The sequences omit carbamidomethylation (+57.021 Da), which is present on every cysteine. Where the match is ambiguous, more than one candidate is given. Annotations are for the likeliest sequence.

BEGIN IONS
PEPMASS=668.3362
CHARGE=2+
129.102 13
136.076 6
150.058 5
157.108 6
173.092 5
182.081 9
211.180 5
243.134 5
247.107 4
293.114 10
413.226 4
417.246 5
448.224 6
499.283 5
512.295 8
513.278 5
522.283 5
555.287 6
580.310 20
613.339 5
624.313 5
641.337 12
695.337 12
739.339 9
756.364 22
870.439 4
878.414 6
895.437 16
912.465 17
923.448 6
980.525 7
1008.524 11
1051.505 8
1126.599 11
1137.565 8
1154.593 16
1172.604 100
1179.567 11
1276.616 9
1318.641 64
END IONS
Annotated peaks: 182.08 = y1 | 580.31 = y4 | 695.34 = y5 | 923.45 = y7 | 1051.51 = y8 | 1179.57 = y9 | 413.23 = b3 | 512.30 = b4 | 641.34 = b5 | 756.36 = b6 | 912.47 = b7 | 513.28 = b8(2+) | 1154.59 = b9 | 293.11 = y2-H2O | 624.31 = b5-NH3 | 739.34 = b6-NH3 | 895.44 = b7-NH3 | 448.22 = b7-NH3(2+) | 1008.52 = b8-NH3 | 1137.57 = b9-NH3 | 613.34 = a5 | 1126.60 = a9 | 243.13 = int(LE) | 136.08 = imm. Y
Possible identities: {"RQQVEDRLEY": "almost certain"}
Bond coverage: 9 of 9
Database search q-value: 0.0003
Protein: Nucleolar protein 56 (nol-56, Q21276)
Observed mass: 1334.658 Da

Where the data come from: Sample organism: Caenorhabditis elegans. Conditions of this sample: strain: syp-4::ha(ie29); gfp::cosa-1(meIs8); genotype: HA-tagged SYP-4, GFP-tagged COSA-1; material: meiotic nuclei from germline; time: young adult (48 hours after L1); medium: peptone-enriched nematode growth medium with E. coli OP50; treatment: bait: anti-HA antibody (SYP-4::HA); extract: anti-HA immunoprecipitation, in-gel digestion. The proteins underwent chymotrypsin digestion.